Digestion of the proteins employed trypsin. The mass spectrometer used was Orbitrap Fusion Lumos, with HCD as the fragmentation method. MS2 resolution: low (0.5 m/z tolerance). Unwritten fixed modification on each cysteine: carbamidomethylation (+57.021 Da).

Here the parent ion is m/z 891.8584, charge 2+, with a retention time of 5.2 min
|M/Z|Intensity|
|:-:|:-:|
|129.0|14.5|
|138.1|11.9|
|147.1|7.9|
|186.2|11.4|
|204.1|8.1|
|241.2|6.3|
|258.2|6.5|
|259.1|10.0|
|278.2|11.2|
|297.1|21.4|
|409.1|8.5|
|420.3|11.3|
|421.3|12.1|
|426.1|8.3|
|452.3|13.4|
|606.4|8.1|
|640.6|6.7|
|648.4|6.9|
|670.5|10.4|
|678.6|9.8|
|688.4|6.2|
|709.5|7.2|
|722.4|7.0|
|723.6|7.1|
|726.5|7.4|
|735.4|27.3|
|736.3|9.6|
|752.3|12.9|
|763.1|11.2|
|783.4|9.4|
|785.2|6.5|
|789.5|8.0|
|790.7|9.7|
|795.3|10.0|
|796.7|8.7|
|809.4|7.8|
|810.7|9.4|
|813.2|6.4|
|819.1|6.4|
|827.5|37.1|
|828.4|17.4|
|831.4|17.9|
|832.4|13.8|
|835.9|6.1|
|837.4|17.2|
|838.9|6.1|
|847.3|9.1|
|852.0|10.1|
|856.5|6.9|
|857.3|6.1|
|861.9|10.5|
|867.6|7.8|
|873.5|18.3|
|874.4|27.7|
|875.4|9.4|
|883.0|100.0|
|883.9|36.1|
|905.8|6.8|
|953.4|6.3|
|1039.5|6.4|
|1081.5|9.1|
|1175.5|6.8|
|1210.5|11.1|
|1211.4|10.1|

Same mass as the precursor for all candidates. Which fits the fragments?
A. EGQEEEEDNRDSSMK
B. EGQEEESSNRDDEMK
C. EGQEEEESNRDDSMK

A

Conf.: 99%
Identified fragments: 147.1 is y1, 278.2 is y2, 452.3 is y4, 837.4 is y7, 1081.5 is y9, 1210.5 is y10, 670.5 is y11^2, 827.5 is y14^2, 831.4 is b7, 129.0 is y1-H2O, 297.1 is b3-H2O, 426.1 is b4-H2O, 813.2 is b7-H2O, 883.0 is p-H2O^2, 1211.4 is y10 M+1